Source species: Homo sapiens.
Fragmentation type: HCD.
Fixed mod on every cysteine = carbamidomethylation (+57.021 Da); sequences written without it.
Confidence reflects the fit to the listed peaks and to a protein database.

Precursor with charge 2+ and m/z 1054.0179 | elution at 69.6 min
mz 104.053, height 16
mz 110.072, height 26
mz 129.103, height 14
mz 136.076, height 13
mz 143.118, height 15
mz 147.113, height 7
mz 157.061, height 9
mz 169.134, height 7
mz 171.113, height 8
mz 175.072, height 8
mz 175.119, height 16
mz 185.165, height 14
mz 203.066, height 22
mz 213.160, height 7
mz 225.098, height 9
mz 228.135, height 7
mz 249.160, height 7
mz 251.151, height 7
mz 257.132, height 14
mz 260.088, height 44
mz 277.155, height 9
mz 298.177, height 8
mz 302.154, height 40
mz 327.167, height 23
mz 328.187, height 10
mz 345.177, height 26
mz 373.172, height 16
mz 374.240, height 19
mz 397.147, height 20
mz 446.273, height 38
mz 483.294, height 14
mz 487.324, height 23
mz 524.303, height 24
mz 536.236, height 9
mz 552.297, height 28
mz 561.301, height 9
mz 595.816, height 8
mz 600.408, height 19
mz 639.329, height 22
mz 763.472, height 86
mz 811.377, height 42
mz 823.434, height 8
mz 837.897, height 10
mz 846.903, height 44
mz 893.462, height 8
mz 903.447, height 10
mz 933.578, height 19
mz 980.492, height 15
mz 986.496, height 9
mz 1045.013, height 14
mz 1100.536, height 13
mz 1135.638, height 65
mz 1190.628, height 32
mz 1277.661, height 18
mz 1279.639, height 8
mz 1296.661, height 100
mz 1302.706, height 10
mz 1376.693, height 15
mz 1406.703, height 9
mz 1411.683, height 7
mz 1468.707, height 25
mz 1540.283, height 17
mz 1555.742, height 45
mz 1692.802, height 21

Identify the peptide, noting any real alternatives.
  GLMIHSGDPVNYYVDTAVR - 0.99

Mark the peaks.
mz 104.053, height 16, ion imm. M
mz 110.072, height 26, ion imm. H
mz 129.103, height 14, ion unknown
mz 136.076, height 13, ion imm. Y
mz 143.118, height 15, ion a2
mz 147.113, height 7, ion unknown
mz 157.061, height 9, ion unknown
mz 169.134, height 7, ion unknown
mz 171.113, height 8, ion b2
mz 175.072, height 8, ion unknown
mz 175.119, height 16, ion y1
mz 185.165, height 14, ion unknown
mz 203.066, height 22, ion unknown
mz 213.160, height 7, ion unknown
mz 225.098, height 9, ion internal HS
mz 228.135, height 7, ion unknown
mz 249.160, height 7, ion unknown
mz 251.151, height 7, ion internal IH
mz 257.132, height 14, ion unknown
mz 260.088, height 44, ion internal SGD
mz 277.155, height 9, ion unknown
mz 298.177, height 8, ion unknown
mz 302.154, height 40, ion b3
mz 327.167, height 23, ion unknown
mz 328.187, height 10, ion unknown
mz 345.177, height 26, ion unknown
mz 373.172, height 16, ion unknown
mz 374.240, height 19, ion unknown
mz 397.147, height 20, ion internal HSGD
mz 446.273, height 38, ion y4
mz 483.294, height 14, ion unknown
mz 487.324, height 23, ion unknown
mz 524.303, height 24, ion a5
mz 536.236, height 9, ion unknown
mz 552.297, height 28, ion b5
mz 561.301, height 9, ion y5
mz 595.816, height 8, ion unknown
mz 600.408, height 19, ion unknown
mz 639.329, height 22, ion b6
mz 763.472, height 86, ion unknown
mz 811.377, height 42, ion b8
mz 823.434, height 8, ion y7
mz 837.897, height 10, ion y15-H2O++
mz 846.903, height 44, ion y15++
mz 893.462, height 8, ion unknown
mz 903.447, height 10, ion y16++
mz 933.578, height 19, ion unknown
mz 980.492, height 15, ion unknown
mz 986.496, height 9, ion y8
mz 1045.013, height 14, ion p-H2O++
mz 1100.536, height 13, ion y9
mz 1135.638, height 65, ion unknown
mz 1190.628, height 32, ion unknown
mz 1277.661, height 18, ion unknown
mz 1279.639, height 8, ion y11-NH3
mz 1296.661, height 100, ion y11
mz 1302.706, height 10, ion unknown
mz 1376.693, height 15, ion unknown
mz 1406.703, height 9, ion unknown
mz 1411.683, height 7, ion y12
mz 1468.707, height 25, ion y13
mz 1540.283, height 17, ion unknown
mz 1555.742, height 45, ion y14
mz 1692.802, height 21, ion y15

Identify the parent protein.
Small ribosomal subunit protein uS3 (RPS3, P23396), residues 155 to 173.

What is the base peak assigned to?
The peak at m/z 1296.661 is the ion y11, which here means the last 11 residues (PVNYYVDTAVR), charge 1+.